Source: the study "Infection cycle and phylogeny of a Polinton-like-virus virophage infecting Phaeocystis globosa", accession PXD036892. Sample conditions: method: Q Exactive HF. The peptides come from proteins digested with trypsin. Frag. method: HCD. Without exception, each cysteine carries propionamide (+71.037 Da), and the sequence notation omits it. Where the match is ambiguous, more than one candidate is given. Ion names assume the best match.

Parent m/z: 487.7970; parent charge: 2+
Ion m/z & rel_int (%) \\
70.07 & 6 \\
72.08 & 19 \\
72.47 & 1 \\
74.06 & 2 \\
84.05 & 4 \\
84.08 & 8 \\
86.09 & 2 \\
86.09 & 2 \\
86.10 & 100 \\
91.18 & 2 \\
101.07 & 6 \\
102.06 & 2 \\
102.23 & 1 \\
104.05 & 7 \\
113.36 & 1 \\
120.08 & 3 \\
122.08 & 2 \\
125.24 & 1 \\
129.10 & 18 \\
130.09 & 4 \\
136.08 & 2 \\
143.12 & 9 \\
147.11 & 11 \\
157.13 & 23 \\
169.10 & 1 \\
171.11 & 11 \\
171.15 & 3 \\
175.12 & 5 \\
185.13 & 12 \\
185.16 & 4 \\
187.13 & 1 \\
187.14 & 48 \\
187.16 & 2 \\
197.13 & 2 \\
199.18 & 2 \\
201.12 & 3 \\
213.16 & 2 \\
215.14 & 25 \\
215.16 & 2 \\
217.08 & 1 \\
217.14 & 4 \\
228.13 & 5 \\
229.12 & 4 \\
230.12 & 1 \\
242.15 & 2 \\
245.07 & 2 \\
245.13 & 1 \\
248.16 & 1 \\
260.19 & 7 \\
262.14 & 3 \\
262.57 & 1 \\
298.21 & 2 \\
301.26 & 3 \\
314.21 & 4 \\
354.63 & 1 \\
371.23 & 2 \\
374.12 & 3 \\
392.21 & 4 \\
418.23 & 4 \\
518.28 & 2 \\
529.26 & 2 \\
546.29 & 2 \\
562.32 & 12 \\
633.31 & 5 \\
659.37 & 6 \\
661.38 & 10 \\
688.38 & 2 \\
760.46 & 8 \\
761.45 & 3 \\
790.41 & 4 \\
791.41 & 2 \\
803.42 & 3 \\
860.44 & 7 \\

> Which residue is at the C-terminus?
K (lysine).

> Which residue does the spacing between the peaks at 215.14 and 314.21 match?
Peak-to-peak difference 99.07; matches valine (V), residue mass 99.07.

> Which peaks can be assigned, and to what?
y1 +K 147.11
y2 +T 248.16
y4 +GS 392.21
y6 +GL 562.32
y7 +V 661.38
y8 +V 760.46
b2 +TL 215.14
b3 +V 314.21
y1-H2O 129.10
y1-NH3 130.09
b2-H2O 197.13
a1 74.06
a2 187.14
int LV-CO 185.16
int LV 213.16
Imm-V 72.08
Imm-K-NH3 84.08
Imm-L/I 86.10

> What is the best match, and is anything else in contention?
#1 TLVVGLGSTK, 99%
Apparently also in the isolation window: LGGLDEELK, charge 2, m/z 487.26; its peaks: b2 171.11, b3 228.13, y2 260.19, y4 518.28, y5 633.31, y7 803.42, y8 860.44